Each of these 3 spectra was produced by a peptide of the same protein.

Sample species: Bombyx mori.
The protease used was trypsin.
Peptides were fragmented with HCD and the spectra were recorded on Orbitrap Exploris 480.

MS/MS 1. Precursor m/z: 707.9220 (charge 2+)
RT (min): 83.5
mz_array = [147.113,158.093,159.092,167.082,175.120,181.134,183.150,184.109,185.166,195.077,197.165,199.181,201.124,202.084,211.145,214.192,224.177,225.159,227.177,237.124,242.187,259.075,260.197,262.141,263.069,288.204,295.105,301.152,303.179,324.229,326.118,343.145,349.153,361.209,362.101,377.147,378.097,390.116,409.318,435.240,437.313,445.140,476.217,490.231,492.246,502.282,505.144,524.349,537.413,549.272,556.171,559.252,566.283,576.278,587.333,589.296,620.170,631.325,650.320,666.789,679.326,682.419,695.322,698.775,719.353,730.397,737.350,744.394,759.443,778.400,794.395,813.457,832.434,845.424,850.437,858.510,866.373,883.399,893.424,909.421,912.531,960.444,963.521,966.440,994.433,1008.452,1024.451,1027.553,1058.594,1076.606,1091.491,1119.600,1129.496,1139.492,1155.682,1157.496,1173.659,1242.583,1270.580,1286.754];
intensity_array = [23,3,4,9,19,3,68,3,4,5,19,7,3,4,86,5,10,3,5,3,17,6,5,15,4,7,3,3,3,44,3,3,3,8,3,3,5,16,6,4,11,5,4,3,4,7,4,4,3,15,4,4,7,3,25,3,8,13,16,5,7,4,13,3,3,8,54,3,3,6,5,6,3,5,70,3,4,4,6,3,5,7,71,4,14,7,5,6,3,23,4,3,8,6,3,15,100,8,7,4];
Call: KIPLIISTGMVDK
Posterior probability: 99%
Fragment assignments:
m/z 1173.659: y11
m/z 211.145: internal IP
m/z 963.521: y9
m/z 850.437: y8
m/z 183.150: internal IP-CO
m/z 737.350: y7
m/z 324.229: internal IPL
m/z 587.333: y11^2
m/z 1076.606: y10
m/z 147.113: y1
m/z 242.187: b2
m/z 650.320: y6
m/z 262.141: y2
m/z 549.272: y5
m/z 437.313: internal IPLI
m/z 224.177: b2-H2O
m/z 361.209: y3
m/z 199.181: internal LI-CO
m/z 214.192: a2
m/z 227.177: internal LI
m/z 1286.754: y12
m/z 524.349: internal PLIIS
m/z 492.246: y4
m/z 377.147: internal STGM
m/z 225.159: b2-NH3
m/z 832.434: y8-H2O
m/z 1058.594: y10-H2O
m/z 201.124: internal IS

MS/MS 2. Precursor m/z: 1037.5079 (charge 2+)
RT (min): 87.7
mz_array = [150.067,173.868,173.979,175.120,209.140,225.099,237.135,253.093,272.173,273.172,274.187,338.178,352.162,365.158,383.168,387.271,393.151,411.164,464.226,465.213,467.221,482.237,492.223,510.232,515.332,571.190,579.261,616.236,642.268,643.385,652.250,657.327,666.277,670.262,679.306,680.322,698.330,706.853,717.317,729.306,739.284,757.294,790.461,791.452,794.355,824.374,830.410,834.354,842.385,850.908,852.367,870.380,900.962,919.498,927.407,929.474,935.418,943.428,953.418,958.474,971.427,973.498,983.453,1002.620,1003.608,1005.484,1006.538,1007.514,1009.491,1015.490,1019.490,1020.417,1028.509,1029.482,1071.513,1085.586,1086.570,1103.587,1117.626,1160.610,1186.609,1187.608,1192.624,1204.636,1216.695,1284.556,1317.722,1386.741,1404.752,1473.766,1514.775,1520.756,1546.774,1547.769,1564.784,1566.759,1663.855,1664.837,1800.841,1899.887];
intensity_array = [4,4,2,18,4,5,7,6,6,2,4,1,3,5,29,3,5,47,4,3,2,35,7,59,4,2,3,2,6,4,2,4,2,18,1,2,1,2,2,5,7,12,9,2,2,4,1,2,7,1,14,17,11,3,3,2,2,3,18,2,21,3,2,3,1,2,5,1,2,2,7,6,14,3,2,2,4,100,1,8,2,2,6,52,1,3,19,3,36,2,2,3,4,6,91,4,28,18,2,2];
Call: GTDHVC(cam)SLTPSEFQQLVR
Posterior probability: 99%
Fragment assignments:
m/z 1103.587: y9
m/z 1564.784: y13
m/z 510.232: b5
m/z 1204.636: y10
m/z 411.164: b4
m/z 1404.752: y12
m/z 482.237: a5
m/z 383.168: a4
m/z 1663.855: y14
m/z 971.427: b9
m/z 1317.722: y11
m/z 670.262: b6
m/z 175.120: y1
m/z 953.418: b9-H2O
m/z 870.380: b8
m/z 1028.509: p-H2O^2
m/z 852.367: b8-H2O
m/z 757.294: b7
m/z 900.962: y15^2
m/z 790.461: y6
m/z 842.385: a8
m/z 492.223: b5-H2O
m/z 237.135: internal HV
m/z 739.284: b7-H2O
m/z 1547.769: y13-NH3
m/z 642.268: a6
m/z 253.093: internal DH
m/z 1006.538: y8
m/z 393.151: b4-H2O
m/z 225.099: internal DH-CO
m/z 209.140: internal HV-CO
m/z 274.187: y2
m/z 1086.570: y9-NH3
m/z 1546.774: y13-H2O
m/z 643.385: y5
m/z 515.332: y4
m/z 943.428: a9
m/z 387.271: y3
m/z 919.498: y7
m/z 352.162: internal DHV
m/z 1386.741: y12-H2O
m/z 1284.556: b12
m/z 958.474: y16^2
m/z 652.250: b6-H2O
m/z 1899.887: b17
m/z 1187.608: y10-NH3
m/z 1085.586: y9-H2O
m/z 1800.841: b16

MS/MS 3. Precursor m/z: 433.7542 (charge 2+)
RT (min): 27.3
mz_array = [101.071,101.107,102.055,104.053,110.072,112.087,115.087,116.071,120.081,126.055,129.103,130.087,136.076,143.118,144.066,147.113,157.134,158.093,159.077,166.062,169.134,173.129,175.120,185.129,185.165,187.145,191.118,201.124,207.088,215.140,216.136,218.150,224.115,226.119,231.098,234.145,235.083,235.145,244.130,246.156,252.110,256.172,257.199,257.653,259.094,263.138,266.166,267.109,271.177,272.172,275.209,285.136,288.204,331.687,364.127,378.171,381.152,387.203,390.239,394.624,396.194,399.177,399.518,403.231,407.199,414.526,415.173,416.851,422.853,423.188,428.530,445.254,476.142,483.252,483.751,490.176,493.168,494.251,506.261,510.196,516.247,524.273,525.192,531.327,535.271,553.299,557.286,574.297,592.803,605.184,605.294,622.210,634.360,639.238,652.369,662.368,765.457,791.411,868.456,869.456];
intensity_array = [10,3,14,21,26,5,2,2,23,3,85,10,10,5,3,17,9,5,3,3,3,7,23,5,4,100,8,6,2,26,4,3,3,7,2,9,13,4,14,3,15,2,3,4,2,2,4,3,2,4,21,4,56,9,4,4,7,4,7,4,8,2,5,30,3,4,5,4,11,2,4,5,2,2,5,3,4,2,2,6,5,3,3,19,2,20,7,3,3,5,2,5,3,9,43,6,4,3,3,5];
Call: TLVYDKK
Posterior probability: 99%
Fragment assignments:
m/z 187.145: a2
m/z 129.103: y1-H2O
m/z 652.369: y5
m/z 215.140: b2
m/z 275.209: y2
m/z 553.299: y4
m/z 147.113: y1
m/z 136.076: immonium Y
m/z 130.087: y1-NH3
m/z 390.239: y3
m/z 765.457: y6
m/z 257.199: y2-H2O
m/z 634.360: y5-H2O
m/z 101.107: immonium K
m/z 506.261: internal VYDK
Likely interfering peptide: NHEEEMKDLR (3+), giving y1 175.120, b2 252.110, y2 288.204, b3 381.152, y3 403.231, b4 510.196, y4 531.327, b5 639.238, y5 662.368, y6 791.411

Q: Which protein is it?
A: PseI/NeuA/B-like domain-containing protein (101744099, A0A8R2AUF9).

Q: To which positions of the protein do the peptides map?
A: KIPLIISTGMVDK (149-161), GTDHVCSLTPSEFQQLVR (245-262), TLVYDKK (332-338).

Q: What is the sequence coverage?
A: Of 349 residues, they cover 38 (11%).